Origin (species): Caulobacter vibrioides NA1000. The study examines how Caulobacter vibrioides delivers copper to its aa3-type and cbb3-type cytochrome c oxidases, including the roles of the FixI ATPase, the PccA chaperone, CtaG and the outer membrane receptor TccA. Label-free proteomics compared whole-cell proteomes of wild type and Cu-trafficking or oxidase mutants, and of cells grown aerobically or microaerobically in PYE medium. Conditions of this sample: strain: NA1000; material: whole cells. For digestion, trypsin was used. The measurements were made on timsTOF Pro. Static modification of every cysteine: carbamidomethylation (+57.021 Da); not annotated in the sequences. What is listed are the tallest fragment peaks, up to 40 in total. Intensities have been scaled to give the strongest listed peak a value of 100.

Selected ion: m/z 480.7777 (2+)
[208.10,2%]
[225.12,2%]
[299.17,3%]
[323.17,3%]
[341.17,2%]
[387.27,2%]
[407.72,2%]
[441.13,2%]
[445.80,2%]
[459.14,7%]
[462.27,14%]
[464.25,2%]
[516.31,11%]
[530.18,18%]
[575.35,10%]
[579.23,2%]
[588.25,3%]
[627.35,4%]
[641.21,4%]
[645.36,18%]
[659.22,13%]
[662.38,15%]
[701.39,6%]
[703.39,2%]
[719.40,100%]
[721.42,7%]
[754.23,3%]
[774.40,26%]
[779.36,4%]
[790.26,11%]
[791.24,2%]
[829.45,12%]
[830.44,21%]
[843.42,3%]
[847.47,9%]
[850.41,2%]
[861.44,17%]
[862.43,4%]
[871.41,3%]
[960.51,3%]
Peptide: LQGSLTSVR (confidence 0.99)
Mods: none
Elemental formula: C40H73N13O14
Calculated mass: 959.5400 Da
Matched intensity: 56%
Bonds covered: 5 of 8
Source protein: Iron-regulated outer membrane virulence protein (CCNA_01196, A0A0H3C8V7)
Location: 209-217
Organism: Caulobacter vibrioides
Neutral mass: 959.541 Da
Residues whose order the peaks leave open: T6-R9
Annotated peaks:
225.12: b2-NH3
299.17: b3
462.27: y4
575.35: y5
645.36: y6-NH3
662.38: y6
701.39: y7-H2O
719.40: y7
829.45: y8-H2O
830.44: y8-NH3
847.47: y8